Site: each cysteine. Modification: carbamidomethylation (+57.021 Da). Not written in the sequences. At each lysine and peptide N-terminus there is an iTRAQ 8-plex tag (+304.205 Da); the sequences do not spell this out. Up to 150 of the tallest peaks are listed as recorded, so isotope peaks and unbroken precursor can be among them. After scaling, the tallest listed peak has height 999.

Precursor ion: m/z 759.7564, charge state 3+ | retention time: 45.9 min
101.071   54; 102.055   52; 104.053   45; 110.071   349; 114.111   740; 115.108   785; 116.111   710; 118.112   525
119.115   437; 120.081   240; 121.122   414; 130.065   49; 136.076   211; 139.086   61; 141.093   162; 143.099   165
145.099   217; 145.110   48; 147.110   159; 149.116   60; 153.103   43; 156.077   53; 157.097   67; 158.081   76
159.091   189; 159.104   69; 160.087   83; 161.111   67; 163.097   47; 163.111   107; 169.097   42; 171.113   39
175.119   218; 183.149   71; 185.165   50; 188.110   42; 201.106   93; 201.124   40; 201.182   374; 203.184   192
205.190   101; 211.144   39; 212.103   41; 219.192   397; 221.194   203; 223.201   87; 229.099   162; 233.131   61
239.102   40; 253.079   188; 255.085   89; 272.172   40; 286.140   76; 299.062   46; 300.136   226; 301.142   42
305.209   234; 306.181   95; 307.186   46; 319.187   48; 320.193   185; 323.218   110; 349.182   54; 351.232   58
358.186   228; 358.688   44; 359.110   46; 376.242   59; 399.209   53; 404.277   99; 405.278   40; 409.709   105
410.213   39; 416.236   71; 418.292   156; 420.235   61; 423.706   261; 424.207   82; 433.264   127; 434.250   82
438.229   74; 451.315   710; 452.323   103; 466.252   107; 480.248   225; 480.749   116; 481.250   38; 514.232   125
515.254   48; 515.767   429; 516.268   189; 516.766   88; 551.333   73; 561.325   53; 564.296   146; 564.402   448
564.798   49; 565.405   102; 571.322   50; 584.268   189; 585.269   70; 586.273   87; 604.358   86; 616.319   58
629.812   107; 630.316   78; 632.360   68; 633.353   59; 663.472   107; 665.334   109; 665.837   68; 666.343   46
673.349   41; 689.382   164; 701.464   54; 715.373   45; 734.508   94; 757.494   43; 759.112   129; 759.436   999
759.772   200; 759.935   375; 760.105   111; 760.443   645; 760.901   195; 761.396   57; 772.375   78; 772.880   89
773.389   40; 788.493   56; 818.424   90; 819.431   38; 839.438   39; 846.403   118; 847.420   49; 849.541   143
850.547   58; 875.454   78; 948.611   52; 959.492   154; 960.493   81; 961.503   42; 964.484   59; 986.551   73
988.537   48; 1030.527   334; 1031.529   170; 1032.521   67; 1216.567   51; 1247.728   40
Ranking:
#1 EHSGMLAPMAVDAVLK (almost certain, 99%)
Calculated monoisotopic mass: 2276.2482 Da
Precursor error: -0.4 ppm
Share of listed intensity explained: 48%
Backbone bonds with an ion: 14 of 15
Source protein: T-complex protein 1 subunit delta (C7M84_016261, A0A423SNI6)
Position in protein: 172-187
Protein's organism: Penaeus vannamei
Fragment matches: 102.055 = Imm-E, 104.053 = Imm-M, 110.071 = Imm-H, 114.111 = reporter, 115.108 = reporter, 116.111 = reporter, 118.112 = reporter, 119.115 = reporter, 121.122 = reporter, 286.140 = AVD internal, 300.136 = APM internal, 301.142 = APM internal+i, 349.182 = b4-H2O²⁺, 358.186 = b4²⁺, 358.688 = b4²⁺+i, 423.706 = b5²⁺, 424.207 = b5²⁺+i, 434.250 = b1, 451.315 = y1, 452.323 = y1+i, 480.248 = b6²⁺, 480.749 = b6²⁺+i, 481.250 = b6²⁺+2i, 514.232 = PMAVD internal, 515.767 = b7²⁺, 516.268 = b7²⁺+i, 516.766 = b7²⁺+2i, 564.296 = b8²⁺, 564.402 = y2, 564.798 = b8²⁺+i, 565.405 = y2+i, 571.322 = b2, 585.269 = PMAVDA internal, 629.812 = b9²⁺, 630.316 = b9²⁺+i, 663.472 = y3, 665.334 = b10²⁺, 665.837 = b10²⁺+i, 666.343 = b10²⁺+2i, 715.373 = b4, 734.508 = y4, 772.375 = b12²⁺, 772.880 = b12²⁺+i, 773.389 = b12²⁺+2i, 846.403 = b5, 849.541 = y5, 850.547 = y5+i, 948.611 = y6, 959.492 = b6, 960.493 = b6+i, 961.503 = b6+2i, 1030.527 = b7, 1031.529 = b7+i, 1247.728 = y9

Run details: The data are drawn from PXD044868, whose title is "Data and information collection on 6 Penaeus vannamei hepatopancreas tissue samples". The biological source of the sample is Penaeus vannamei. The digest was prepared with trypsin. MS instrument: Q Exactive HF.